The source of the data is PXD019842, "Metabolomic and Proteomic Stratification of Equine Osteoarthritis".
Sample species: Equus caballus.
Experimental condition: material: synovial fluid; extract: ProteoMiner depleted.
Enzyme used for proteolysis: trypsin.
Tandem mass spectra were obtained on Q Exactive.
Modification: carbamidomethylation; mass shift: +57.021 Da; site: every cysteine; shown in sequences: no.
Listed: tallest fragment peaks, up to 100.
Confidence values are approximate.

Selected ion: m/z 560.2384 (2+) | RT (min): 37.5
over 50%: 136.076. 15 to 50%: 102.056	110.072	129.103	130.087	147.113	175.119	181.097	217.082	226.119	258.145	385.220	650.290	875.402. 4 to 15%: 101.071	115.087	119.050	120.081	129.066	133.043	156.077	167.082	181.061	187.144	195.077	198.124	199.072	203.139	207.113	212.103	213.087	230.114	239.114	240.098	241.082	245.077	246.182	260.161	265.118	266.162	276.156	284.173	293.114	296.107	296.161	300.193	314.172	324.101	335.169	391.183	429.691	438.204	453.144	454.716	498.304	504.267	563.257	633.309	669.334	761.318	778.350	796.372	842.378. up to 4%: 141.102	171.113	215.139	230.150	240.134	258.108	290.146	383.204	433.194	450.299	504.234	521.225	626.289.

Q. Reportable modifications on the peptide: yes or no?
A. No, there is none to report.

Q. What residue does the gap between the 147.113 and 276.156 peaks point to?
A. The step is 129.043; glutamate (E) has residue mass 129.043 and matches it.

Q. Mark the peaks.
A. 102.056 (imm. E); 129.103 (y1-H2O); 130.087 (y1-NH3); 133.043 (imm. C(cam)); 136.076 (imm. Y); 147.113 (y1); 258.145 (y2-H2O); 276.156 (y2); 296.107 (a2); 324.101 (b2); 391.183 (y3); 453.144 (int. CYE); 504.267 (y4); 521.225 (int. YELD); 633.309 (y5); 796.372 (y6)

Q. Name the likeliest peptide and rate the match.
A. YCYELDEK
Probability correct: 0.99

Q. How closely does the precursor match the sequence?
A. Compared with the calculated m/z (560.2368), the error amounts to +2.9 ppm.